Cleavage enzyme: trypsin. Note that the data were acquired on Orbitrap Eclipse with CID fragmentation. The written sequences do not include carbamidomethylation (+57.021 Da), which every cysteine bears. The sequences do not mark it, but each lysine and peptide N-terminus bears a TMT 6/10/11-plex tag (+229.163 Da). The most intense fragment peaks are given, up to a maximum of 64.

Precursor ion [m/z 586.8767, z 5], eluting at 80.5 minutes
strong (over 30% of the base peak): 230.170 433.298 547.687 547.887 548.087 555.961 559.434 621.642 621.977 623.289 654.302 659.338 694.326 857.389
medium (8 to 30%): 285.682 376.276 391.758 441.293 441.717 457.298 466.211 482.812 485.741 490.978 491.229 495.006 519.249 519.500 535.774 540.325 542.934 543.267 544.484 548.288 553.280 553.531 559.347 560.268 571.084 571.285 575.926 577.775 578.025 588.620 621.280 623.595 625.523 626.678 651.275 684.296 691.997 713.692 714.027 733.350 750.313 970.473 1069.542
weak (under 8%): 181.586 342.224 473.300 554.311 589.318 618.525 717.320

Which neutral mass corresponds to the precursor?
Computed: 2929.347 Da. Method: (m/z − 1.00728) × 5.

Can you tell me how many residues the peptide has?
Residues: 20.

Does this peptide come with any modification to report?
Yes. Mods: phosphorylation on S9 and phosphorylation on T14.

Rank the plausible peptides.
DYDAYLVHS(ph)NEHDT(ph)VVLHGK, probability 99%

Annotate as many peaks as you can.
b4 (694.326) | b5 (857.389) | y2 (433.298) | b3 (623.289) | tag ion (230.170) | y14(3+) (654.302) | b6 (970.473) | y1 (376.276) | y6(2+) (441.293) | y13(3+) (621.280) | y3(2+) (285.682) | y15(3+) (691.997) | y7-H3PO4(2+) (482.812) | y8-H3PO4(2+) (540.325) | b7 (1069.542) | b13(3+) (623.595) | y5(2+) (391.758) | y4(2+) (342.224) | y8(2+) (589.318)

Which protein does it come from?
Protein kinase 2 (PF3D7_1238900, Q8I534), residues 467 to 486.

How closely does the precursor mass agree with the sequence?
The m/z calculates to 586.8764, so the error is +0.6 ppm.

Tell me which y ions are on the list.
y1, y2, y3, y4, y5, y6, y8, y13, y14 and y15.